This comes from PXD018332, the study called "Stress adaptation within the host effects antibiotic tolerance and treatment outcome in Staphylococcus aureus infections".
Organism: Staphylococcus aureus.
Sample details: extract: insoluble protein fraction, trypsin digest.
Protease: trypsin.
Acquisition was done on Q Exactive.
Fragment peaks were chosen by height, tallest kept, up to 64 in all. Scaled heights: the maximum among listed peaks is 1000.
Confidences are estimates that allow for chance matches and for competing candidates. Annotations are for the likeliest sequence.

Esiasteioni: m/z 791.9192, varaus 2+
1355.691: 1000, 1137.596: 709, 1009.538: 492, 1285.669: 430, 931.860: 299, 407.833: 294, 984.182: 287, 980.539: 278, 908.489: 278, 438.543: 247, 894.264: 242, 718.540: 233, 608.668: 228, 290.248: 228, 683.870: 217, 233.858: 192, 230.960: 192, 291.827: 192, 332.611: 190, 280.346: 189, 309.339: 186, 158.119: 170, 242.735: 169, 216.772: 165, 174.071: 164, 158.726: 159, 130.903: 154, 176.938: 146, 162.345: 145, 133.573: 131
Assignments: y7 at 908.489, y8 at 1009.538, y9 at 1137.596, y11 at 1355.691
Possible sequences:
- VQAFQTLFQLEMK: good
PTMs: none
Calculated monoisotopic mass: 1581.8225 Da
Error: +0.9 ppm
Matched intensity: 31%
Cleavages seen: 4 of 12
Protein match: Transcription antitermination protein NusB (nusB, P65577)
Organism: Staphylococcus aureus
Precursor neutral mass: 1581.824 Da
Order taken from the database: V1-Q2, A3-F4, L7-K13